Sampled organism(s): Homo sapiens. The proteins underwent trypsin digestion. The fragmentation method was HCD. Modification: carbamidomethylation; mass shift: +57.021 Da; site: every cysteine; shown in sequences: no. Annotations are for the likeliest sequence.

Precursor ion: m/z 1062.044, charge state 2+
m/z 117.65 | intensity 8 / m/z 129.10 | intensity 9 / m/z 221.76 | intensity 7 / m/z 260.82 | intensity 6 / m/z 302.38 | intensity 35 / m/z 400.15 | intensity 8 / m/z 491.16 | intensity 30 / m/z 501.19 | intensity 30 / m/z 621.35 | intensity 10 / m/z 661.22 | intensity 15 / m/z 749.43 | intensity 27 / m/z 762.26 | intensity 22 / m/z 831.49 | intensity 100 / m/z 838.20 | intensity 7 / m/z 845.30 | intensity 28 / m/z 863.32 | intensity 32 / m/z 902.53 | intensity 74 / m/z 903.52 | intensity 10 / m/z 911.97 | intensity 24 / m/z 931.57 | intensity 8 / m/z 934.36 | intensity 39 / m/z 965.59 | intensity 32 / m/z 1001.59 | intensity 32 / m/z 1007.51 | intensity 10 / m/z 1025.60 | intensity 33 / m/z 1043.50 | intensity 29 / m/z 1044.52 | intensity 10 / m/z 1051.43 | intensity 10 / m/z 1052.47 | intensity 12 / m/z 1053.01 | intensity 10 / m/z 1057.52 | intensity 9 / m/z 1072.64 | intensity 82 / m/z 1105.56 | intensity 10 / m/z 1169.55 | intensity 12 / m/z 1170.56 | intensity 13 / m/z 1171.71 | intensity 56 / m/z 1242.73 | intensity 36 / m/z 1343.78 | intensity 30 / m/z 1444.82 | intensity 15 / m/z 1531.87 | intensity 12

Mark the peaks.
[(129.10, "y(1)-18"), (491.16, "b(4)"), (621.35, "y(6)"), (661.22, "b(6)-18"), (762.26, "b(7)-18"), (831.49, "y(8)"), (863.32, "b(8)-18"), (902.53, "y(9)"), (934.36, "b(9)-18"), (1001.59, "y(10)"), (1051.43, "b(10)"), (1053.01, "prec-18^2+"), (1072.64, "y(11)"), (1171.71, "y(12)"), (1242.73, "y(13)"), (1343.78, "y(14)"), (1444.82, "y(15)"), (1531.87, "y(16)")]

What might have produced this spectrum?
[Acetyl]-SSNCTSTTAVAVAPLSASKTK (confidence 90%)